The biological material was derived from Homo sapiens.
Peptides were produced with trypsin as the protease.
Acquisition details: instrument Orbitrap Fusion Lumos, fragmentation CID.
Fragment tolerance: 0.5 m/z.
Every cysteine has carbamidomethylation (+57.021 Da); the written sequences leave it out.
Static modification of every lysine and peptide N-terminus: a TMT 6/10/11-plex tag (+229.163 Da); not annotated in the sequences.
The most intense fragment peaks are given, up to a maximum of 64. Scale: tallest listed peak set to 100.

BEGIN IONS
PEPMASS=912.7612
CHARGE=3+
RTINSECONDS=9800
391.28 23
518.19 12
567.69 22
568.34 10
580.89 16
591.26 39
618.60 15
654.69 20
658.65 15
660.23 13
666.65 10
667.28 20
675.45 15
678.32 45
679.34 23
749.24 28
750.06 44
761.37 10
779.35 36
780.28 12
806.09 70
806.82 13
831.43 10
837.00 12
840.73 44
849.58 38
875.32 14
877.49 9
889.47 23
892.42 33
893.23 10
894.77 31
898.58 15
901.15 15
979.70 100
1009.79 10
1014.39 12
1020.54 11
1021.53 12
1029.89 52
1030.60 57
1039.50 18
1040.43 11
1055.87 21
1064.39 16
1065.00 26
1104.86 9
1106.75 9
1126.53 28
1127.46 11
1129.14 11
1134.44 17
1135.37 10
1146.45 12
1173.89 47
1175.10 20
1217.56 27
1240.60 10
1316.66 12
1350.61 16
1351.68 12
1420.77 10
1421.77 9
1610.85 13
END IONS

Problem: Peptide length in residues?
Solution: 21 residues long.

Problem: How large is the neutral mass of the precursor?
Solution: The value is 2735.262 Da, the product of (m/z − 1.00728) and 3.

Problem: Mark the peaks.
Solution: y3 391.28 | y5 591.26 | y6 678.32 | y7 779.35 | y8 892.42 | y9 1039.50 | y10 1126.53 | b5 875.32 | b7 1134.44 | b9 1350.61 | b11 1610.85 | b11++ 806.09 | b12++ 849.58 | b14++ 979.70 | b15++ 1029.89 | b18++ 1173.89 | y7-H2O 761.37 | b12-H2O++ 840.73 | b17-H2O++ 1129.14 | y6 isotope 679.34 | y7 isotope 780.28 | y8 isotope 893.23 | y9 isotope 1040.43 | y10 isotope 1127.46 | b7 isotope 1135.37 | b9 isotope 1351.68

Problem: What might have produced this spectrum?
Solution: ECVQECVSEFISFITSEASER
Match confidence: 99%
Competing matches: none in contention